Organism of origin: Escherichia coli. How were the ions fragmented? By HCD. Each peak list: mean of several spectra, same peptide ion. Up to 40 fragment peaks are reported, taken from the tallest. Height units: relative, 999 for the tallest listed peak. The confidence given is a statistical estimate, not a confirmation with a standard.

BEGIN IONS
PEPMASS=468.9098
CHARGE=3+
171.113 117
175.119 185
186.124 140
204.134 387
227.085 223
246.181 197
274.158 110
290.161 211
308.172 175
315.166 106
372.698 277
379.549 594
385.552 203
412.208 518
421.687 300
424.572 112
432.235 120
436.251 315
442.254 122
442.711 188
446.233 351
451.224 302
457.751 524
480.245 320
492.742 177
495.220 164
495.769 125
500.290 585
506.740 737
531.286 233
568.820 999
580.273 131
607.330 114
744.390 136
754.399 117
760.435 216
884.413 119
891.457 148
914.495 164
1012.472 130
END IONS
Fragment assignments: {"y2": 246.181, "y7": 760.435, "y10³⁺": 412.208, "b2": 171.113, "b3": 308.172, "b8": 884.413, "b8²⁺": 442.711, "b9": 1012.472, "b9²⁺": 506.740, "b10²⁺": 580.273, "y9-H3PO4²⁺": 500.290, "y10-H3PO4²⁺": 568.820, "b3-H2O": 290.161, "b5-H3PO4²⁺": 274.158, "b9-H3PO4": 914.495, "b9-H3PO4²⁺": 457.751, "b10-H3PO4²⁺": 531.286, "parent-H3PO4³⁺": 436.251, "internal AQFV": 446.233}
Candidate peptides:
1) GLHT(ph)RPAAQFVK (confidence 0.99)
Calculated mass: 1403.7075 Da
Bonds covered: 6 of 11
From protein: Phosphocarrier protein HPr (ptsH, P0AA04)
Protein's organism: Escherichia coli
Order not shown by the fragments: G1-L2, T4-R5, P6-A8, V11-K12